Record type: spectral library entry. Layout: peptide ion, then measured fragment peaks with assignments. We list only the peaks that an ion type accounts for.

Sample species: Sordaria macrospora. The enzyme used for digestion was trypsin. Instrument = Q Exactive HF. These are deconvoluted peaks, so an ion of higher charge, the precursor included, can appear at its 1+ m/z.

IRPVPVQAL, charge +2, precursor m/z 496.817
70.066 52 imm P
72.082 28 imm V
84.045 30 imm Q-NH3
86.097 79 imm L/I
101.072 51 imm Q
112.087 5 imm R-NH3
132.102 42 y_1+
169.134 16 internal PV-CO
172.107 4 internal QA-CO
197.129 15 internal PV
200.104 6 internal QA
203.140 40 y_2+
253.166 16 b_2-NH3+
270.193 13 b_2+
313.188 11 y_3-H2O+
325.187 16 internal PVQ
331.199 5 y_3+
395.751 12 b_7++
438.319 11 a_4+
466.314 65 b_4+
527.323 4 y_5+
535.374 4 a_5+
563.367 100 b_5+
634.440 37 a_6+
662.437 80 b_6+
790.497 39 b_7+
833.538 6 a_8+
861.532 14 b_8+
Probability correct: 99%

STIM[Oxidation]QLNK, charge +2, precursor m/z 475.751
74.061 7 imm T
84.045 9 imm Q-NH3
84.081 27 imm K-NH3
86.097 100 imm L/I
101.071 7 imm Q
129.103 56 y_1-H2O+
130.087 18 y_1-NH3+
147.113 27 y_1+
161.092 35 a_2+
171.077 8 b_2-H2O+
189.088 34 b_2+
244.130 7 y_2-NH3+
261.155 24 y_2+
284.161 13 b_3-H2O+
374.241 13 y_3+
389.185 16 internal IM[Oxidation]Q
485.275 12 y_4-NH3+
502.300 13 y_4+
585.336 21 y_5-CH4SO+
649.336 42 y_5+
698.422 27 y_6-CH4SO+
762.420 36 y_6+
Probability correct: 99%